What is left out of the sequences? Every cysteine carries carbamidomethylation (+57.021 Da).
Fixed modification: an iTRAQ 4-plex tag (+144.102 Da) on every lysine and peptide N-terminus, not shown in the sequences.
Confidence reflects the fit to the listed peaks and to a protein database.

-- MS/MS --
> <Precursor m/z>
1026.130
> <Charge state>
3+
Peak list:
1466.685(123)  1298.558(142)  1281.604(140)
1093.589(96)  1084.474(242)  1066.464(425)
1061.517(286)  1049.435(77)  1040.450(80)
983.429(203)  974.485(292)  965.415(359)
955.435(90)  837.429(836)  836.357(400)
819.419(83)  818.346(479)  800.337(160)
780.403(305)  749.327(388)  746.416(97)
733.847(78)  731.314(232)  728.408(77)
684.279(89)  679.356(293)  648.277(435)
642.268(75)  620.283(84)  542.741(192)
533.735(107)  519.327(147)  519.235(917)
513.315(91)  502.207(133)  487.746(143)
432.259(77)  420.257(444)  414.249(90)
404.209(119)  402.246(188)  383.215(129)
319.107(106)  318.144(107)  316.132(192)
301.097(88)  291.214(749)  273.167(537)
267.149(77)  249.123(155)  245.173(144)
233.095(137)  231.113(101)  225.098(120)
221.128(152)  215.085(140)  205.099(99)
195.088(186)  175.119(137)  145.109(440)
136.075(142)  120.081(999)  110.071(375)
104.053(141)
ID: QMDETSFTMTFFGQGYSHGTCVEK - high, 99%
Mods: only the fixed ones; Molecular formula: C128[13C]6H198N32[15N]2O43S3; Calculated monoisotopic mass: 3075.3656 Da; Share of listed intensity explained: 87%; Cleavages seen: 18 of 23; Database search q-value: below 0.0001; Source protein: Saccharopine dehydrogenase-like oxidoreductase (Sccpdh, Q8R127); Location: 330-353; Measured neutral mass: 3075.368 Da; Residues the ladder does not order: M9-F12, G13-Q14, G15-Y16
Ion assignments: y1 +K = 291.214, y2 +E = 420.257, y3 +V = 519.327, y4 +C = 679.356, y5 +T = 780.403, y6 +G = 837.429, y7 +H = 974.485, y7++ = 487.746, y8 +S = 1061.517, y10 +GY = 1281.604, y12 +GQ = 1466.685, y12++ = 733.847, b1 +Q = 273.167, b2 +M = 404.209, b3 +D = 519.235, b4 +E = 648.277, b5 +T = 749.327, b6 +S = 836.357, b7 +F = 983.429, b8 +T = 1084.474, y2-H2O = 402.246, y6-H2O = 819.419, b3-NH3 = 502.207, b5-H2O = 731.314, b6-H2O = 818.346, b7-H2O = 965.415, b8-H2O = 1066.464, b10-H2O = 1298.558, a1 = 245.173, a4 = 620.283, a7 = 955.435, int. HG = 195.088, int. FG = 205.099, int. TM-H2O = 215.085, int. FT-CO = 221.128, int. SH = 225.098, int. FT-H2O = 231.113, int. TM = 233.095, int. FT = 249.123, int. GTC-H2O = 301.097, int. GTC = 319.107, immonium M = 104.053, immonium H = 110.071, immonium F = 120.081, immonium Y = 136.075, tag ion = 145.109

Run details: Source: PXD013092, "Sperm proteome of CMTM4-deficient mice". Sampled organism(s): Mus musculus. Recorded for this sample: material: sperm; itraq mix: Cmtm4 knockout and wild type. The protease here was trypsin. Analysis was carried out on Q Exactive.